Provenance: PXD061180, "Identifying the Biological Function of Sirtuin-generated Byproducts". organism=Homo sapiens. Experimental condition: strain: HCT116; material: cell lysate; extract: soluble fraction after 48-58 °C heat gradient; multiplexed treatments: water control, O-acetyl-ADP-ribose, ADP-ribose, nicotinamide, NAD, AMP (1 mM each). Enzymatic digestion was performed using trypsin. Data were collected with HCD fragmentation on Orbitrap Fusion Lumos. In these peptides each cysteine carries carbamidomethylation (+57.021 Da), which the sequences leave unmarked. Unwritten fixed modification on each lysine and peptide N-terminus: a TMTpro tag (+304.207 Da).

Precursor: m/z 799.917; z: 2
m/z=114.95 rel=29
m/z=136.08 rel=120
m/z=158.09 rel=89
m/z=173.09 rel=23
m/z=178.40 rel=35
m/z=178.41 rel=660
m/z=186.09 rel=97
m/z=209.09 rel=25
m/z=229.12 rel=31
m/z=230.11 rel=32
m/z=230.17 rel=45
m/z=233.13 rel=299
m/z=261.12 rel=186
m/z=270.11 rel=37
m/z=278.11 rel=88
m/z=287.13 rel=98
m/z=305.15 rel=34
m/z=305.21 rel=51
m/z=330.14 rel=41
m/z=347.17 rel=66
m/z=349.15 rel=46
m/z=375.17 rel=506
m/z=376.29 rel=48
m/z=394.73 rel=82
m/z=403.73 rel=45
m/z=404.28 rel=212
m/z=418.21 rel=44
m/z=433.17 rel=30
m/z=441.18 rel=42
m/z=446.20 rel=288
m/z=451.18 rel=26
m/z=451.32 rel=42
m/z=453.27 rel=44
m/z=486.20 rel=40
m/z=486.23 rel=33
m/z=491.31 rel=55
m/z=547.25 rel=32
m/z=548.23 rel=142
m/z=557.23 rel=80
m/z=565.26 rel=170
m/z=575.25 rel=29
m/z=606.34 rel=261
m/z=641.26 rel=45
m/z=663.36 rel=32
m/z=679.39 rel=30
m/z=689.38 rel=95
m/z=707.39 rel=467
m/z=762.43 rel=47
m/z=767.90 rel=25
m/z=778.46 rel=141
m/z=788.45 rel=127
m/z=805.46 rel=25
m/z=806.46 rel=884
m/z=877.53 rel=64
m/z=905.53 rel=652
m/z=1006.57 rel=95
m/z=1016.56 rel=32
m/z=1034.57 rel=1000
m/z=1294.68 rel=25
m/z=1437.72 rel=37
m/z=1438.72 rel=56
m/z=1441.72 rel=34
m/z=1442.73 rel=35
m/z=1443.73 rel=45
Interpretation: VSDTVVEPYNAT
Conf.: 99%
Modifications: only the fixed ones
Cleavages seen: 8 of 11
Observed mass: 1597.819 Da
Residues the ladder does not order: P8-Y9, N10-T12
Marked peaks: 136.08 is Imm-Y; 158.09 is int(NA-CO); 173.09 is y2-H2O; 186.09 is int(NA); 229.12 is int(VE); 233.13 is int(PY-CO); 261.12 is int(PY); 278.11 is int(YN); 287.13 is y3-H2O; 305.15 is y3; 305.21 is whole tag; 349.15 is int(YNA); 375.17 is int(PYN); 376.29 is a1; 404.28 is b1; 446.20 is int(PYNA); 451.18 is y4-NH3; 491.31 is b2; 547.25 is y5-H2O; 548.23 is y5-NH3; 565.26 is y5; 606.34 is b3; 679.39 is a4; 689.38 is b4-H2O; 707.39 is b4; 778.46 is a5; 788.45 is b5-H2O; 806.46 is b5; 877.53 is a6; 905.53 is b6; 1006.57 is a7; 1016.56 is b7-H2O; 1034.57 is b7; 1294.68 is b9